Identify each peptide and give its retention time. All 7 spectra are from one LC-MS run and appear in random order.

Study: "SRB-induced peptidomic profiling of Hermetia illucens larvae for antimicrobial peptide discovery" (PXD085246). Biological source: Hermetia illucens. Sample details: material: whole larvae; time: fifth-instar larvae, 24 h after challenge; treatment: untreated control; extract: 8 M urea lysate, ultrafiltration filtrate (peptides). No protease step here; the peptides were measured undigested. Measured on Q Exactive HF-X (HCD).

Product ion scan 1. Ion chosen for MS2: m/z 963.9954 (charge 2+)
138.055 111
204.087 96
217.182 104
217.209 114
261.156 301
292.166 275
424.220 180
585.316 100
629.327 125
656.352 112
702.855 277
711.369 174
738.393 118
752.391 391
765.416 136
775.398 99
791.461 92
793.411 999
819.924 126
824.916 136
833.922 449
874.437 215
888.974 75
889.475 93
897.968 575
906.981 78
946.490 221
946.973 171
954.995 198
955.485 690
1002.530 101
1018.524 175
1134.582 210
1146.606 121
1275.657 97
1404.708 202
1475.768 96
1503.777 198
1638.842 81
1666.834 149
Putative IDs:
#1 EWIRAHPQKEEVYKN: 0.99
Annotated peaks: y2 = 261.156; internal-YK = 292.166; y3 = 424.220; b4 = 585.316; b10-H2O 2+ = 629.327; b5 = 656.352; b11 2+ = 702.855; internal-PQKEEV = 711.369; b12 2+ = 752.391; a6 = 765.416; b6-H2O = 775.398; b6 = 793.411; b13-H2O 2+ = 824.916; b13 2+ = 833.922; b14 2+ = 897.968; prec-H2O 2+ = 954.995; prec-NH3 2+ = 955.485; b8 = 1018.524; y9 = 1134.582; b10 = 1275.657; b11 = 1404.708; b12 = 1503.777; a13 = 1638.842; b13 = 1666.834
tR = 18.3 min

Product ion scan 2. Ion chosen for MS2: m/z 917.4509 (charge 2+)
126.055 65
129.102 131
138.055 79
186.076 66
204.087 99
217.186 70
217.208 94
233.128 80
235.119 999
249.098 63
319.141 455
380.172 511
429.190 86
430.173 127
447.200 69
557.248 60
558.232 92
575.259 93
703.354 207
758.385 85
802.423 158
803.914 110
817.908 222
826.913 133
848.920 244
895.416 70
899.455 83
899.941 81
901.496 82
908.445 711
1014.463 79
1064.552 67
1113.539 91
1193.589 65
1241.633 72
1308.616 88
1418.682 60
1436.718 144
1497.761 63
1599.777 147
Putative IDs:
#1 HPYKDEYVVKQQHY: 0.99
Annotated peaks: b2 = 235.119; y2 = 319.141; b3-H2O = 380.172; y3-H2O = 429.190; y3-NH3 = 430.173; y3 = 447.200; y4-H2O = 557.248; y4-NH3 = 558.232; y4 = 575.259; y5 = 703.354; b12 2+ = 758.385; y6 = 802.423; b13-H2O 2+ = 817.908; b13 2+ = 826.913; y13 2+ = 848.920; y7 = 901.496; prec-H2O 2+ = 908.445; b8-H2O = 1014.463; y8 = 1064.552; b9-H2O = 1113.539; y9 = 1193.589; b10-H2O = 1241.633; y10 = 1308.616; y11 = 1436.718; b12-H2O = 1497.761; y12 = 1599.777
tR = 14.4 min

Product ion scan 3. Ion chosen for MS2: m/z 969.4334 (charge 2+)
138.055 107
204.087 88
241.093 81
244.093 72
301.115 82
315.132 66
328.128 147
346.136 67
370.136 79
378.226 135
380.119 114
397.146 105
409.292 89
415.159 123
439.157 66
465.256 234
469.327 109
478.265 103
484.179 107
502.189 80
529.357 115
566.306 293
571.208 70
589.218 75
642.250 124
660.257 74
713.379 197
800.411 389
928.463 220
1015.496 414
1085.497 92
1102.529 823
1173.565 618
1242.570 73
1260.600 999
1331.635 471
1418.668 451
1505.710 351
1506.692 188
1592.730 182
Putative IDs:
#1 GGSGSSSSASASSQSFTSGFR-(-0.98): 0.99
Annotated peaks: b4-H2O = 241.093; b5-H2O = 328.128; b5 = 346.136; y3 = 378.226; b6-H2O = 415.159; y4 = 465.256; b7-H2O = 502.189; y5 = 566.306; b8-H2O = 589.218; b9-H2O = 660.257; y6 = 713.379; y7 = 800.411; y8 = 928.463; y9 = 1015.496; y10-NH3 = 1085.497; y10 = 1102.529; y11 = 1173.565; y12 = 1260.600; y13 = 1331.635; y14 = 1418.668; y15 = 1505.710; y16 = 1592.730
tR = 29.7 min

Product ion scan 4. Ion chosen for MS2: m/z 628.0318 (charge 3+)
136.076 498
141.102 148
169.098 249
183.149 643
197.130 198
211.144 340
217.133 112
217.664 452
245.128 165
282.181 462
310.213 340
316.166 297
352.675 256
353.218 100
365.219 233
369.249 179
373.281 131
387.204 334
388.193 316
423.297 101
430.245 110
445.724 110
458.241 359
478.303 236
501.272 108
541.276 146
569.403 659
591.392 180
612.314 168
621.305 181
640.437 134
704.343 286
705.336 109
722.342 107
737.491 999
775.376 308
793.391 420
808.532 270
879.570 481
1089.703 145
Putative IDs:
#1 PFAAAYTAPIAAPAPVLLK: 0.99
Annotated peaks: imm Y = 136.076; internal-AP-CO = 141.102; internal-AP = 169.098; internal-PI-CO = 183.149; internal-PV = 197.130; internal-PI = 211.144; a2 = 217.133; b2 = 245.128; internal-API = 282.181; internal-PVL = 310.213; b3 = 316.166; internal-APIA = 353.218; internal-PAPV = 365.219; y7 2+ = 369.249; y3 = 373.281; b4 = 387.204; internal-PVLL = 423.297; a5 = 430.245; b5 = 458.241; internal-PAPVL = 478.303; y5 = 569.403; b6 = 621.305; y6 = 640.437; b7-H2O = 704.343; b7 = 722.342; y7 = 737.491; b8-H2O = 775.376; b8 = 793.391; y8 = 808.532; y9 = 879.570; y11 = 1089.703
tR = 72.4 min

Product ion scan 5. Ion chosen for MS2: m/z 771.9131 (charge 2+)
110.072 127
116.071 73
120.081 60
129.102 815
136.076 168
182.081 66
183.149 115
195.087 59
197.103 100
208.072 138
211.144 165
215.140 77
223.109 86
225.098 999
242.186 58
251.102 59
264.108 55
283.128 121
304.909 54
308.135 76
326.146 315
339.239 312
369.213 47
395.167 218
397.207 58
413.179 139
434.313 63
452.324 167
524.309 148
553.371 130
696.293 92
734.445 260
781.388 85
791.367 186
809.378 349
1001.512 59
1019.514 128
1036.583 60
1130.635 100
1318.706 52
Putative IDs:
#1 SHTSPEGIPIKLTY: 0.99
Annotated peaks: imm H = 110.072; imm Y = 136.076; y1 = 182.081; internal-IP-CO = 183.149; a2 = 197.103; internal-IP = 211.144; internal-LT = 215.140; b2 = 225.098; internal-IK = 242.186; y2 = 283.128; b3-H2O = 308.135; b3 = 326.146; internal-PIK = 339.239; b4-H2O = 395.167; internal-PEGI = 397.207; b4 = 413.179; internal-IPIK = 452.324; y4 = 524.309; internal-PIKLT = 553.371; b7 = 696.293; y6 = 734.445; a8 = 781.388; b8-H2O = 791.367; b8 = 809.378; b10-H2O = 1001.512; b10 = 1019.514; y10 = 1130.635; y12 = 1318.706
tR = 52.4 min

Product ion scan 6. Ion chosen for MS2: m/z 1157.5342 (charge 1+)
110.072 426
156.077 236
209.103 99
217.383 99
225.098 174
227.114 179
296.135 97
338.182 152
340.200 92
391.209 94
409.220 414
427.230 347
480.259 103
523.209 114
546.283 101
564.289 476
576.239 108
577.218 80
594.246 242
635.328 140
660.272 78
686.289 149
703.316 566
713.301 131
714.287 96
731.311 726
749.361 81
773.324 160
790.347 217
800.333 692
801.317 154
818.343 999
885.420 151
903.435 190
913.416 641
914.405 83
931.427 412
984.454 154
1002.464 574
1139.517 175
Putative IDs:
#1 ASSYNAHSIAH: 0.99
Annotated peaks: imm H = 110.072; y1 = 156.077; y2-H2O = 209.103; internal-HS = 225.098; y2 = 227.114; internal-AHS = 296.135; internal-HSI = 338.182; y3 = 340.200; y4-H2O = 409.220; y4 = 427.230; y5-H2O = 546.283; y5 = 564.289; b6-H2O = 576.239; b6 = 594.246; y6 = 635.328; a7 = 703.316; b7-H2O = 713.301; b7-NH3 = 714.287; b7 = 731.311; a8 = 790.347; b8-H2O = 800.333; b8-NH3 = 801.317; b8 = 818.343; a9 = 903.435; b9-H2O = 913.416; b9-NH3 = 914.405; b9 = 931.427; b10-H2O = 984.454; b10 = 1002.464; prec-H2O = 1139.517
tR = 10.0 min

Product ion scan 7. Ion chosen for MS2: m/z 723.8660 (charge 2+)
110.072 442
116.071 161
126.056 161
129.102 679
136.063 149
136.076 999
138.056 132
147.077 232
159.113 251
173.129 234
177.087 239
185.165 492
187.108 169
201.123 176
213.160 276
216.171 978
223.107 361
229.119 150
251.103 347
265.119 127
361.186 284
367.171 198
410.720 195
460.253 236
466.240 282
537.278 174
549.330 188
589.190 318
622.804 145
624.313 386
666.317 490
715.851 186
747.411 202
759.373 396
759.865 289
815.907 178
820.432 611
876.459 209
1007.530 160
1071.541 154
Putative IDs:
#1 SAHAVASPVVSTYSA: 0.99
Annotated peaks: imm H = 110.072; imm Y = 136.076; y2 = 177.087; b8 2+ = 361.186; b4 = 367.171; b9 2+ = 410.720; b10 2+ = 460.253; b5 = 466.240; b6 = 537.278; b7 = 624.313; b9 = 820.432
tR = 35.0 min